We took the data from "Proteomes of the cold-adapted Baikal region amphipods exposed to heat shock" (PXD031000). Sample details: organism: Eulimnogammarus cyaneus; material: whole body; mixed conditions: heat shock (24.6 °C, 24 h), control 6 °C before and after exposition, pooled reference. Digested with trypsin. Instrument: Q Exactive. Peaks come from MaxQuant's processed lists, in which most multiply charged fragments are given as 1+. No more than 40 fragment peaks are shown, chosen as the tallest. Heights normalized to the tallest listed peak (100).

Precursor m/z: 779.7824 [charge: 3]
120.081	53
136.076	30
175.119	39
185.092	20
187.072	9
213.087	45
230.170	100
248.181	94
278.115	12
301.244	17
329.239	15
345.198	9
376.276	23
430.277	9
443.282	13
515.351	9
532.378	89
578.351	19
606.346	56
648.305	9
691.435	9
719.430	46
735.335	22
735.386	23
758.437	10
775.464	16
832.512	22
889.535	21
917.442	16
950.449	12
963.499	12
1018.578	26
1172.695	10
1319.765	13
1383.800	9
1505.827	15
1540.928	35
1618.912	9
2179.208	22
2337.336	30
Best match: (+229.16)-VGGYILGEFGNLIAGDK(+229.16)R
Chance of being right: 99%
Mods: a TMT 6/10/11-plex tag on the N-terminus and a TMT 6/10/11-plex tag on K17
Molecular formula: C101[13C]8H175N25[15N]2O29
Intensity explained: 66%
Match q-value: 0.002
Measured neutral mass: 2336.325 Da
Peak labels:
ion	m/z
intact tag	230.170
y2	532.378
b4	606.346
immonium F	120.081
b5	719.430
y1	175.119
p	2337.336
immonium Y	136.076
b8	1018.578
b6	832.512
b7	889.535
a4	578.351
a1	301.244
y5	775.464
b1	329.239
y12	1505.827
y10	1319.765
b3	443.282
internal-GGY	278.115
y9	1172.695
y5-NH3	758.437
y13	1618.912
internal-GE	187.072
a5	691.435
y2-NH3	515.351